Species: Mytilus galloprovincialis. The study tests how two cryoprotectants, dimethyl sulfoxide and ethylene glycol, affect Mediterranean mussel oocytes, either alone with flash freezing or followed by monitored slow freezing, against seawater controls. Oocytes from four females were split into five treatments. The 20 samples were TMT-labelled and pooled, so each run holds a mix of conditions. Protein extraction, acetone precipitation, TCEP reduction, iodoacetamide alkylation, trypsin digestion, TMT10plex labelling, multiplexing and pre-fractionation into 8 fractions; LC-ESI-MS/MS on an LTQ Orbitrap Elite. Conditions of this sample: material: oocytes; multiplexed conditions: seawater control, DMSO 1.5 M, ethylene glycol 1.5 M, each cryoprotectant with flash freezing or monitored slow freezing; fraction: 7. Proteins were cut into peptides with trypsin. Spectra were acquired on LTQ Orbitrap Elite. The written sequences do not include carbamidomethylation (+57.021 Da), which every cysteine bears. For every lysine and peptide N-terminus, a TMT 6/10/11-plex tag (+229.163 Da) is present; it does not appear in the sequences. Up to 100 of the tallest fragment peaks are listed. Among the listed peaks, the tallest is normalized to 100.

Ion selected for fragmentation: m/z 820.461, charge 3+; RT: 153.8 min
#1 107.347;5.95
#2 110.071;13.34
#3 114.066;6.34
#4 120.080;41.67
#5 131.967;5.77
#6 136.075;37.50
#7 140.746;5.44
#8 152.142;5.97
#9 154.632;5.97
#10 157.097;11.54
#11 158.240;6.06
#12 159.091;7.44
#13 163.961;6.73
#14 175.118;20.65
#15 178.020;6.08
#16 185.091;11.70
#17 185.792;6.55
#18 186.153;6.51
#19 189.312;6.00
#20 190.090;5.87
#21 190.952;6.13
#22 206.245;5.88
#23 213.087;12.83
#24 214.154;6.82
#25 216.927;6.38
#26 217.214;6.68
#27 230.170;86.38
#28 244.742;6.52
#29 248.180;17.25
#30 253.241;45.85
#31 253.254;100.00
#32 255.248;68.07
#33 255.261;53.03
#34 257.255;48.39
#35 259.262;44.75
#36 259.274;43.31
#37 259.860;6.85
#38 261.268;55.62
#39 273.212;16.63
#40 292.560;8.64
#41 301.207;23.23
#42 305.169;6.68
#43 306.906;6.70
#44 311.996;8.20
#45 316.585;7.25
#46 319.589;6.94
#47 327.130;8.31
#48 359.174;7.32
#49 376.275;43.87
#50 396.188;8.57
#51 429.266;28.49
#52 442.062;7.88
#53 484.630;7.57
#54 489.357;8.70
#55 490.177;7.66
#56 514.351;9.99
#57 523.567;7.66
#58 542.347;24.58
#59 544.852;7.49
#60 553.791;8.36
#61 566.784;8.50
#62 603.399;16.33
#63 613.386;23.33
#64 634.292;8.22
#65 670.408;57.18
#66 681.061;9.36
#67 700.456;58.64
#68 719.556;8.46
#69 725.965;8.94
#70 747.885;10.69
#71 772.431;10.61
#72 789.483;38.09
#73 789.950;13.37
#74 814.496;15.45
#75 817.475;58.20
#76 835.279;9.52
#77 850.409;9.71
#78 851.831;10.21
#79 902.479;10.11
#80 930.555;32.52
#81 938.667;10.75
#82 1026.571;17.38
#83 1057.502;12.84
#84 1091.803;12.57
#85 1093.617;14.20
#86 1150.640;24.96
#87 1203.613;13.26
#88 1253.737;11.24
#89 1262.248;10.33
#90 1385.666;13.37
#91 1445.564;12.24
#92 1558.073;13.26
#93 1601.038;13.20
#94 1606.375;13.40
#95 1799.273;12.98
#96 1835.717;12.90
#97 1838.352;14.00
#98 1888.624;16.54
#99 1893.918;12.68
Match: AQIAGFLYGVSPPDNPQVK - secure
Matched intensity: 38% | Cleavages seen: 14 of 18 | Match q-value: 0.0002 | Taxon: Mytilus galloprovincialis | Residues the ladder does not order: V10-P12, P13-D14, Q17-V18
Labelled peaks: 230.17 (cleaved tag), 700.46 (y4), 817.48 (b6), 670.41 (b5), 376.28 (y1), 120.08 (imm. F), 789.48 (a6), 136.08 (imm. Y), 930.56 (b7), 429.27 (b2), 1150.64 (b9), 542.35 (b3), 613.39 (b4), 301.21 (b1), 1026.57 (y7), 273.21 (a1), 603.40 (y3), 814.50 (y5), 1093.62 (b8), 514.35 (a3), 327.13 (int(PDN))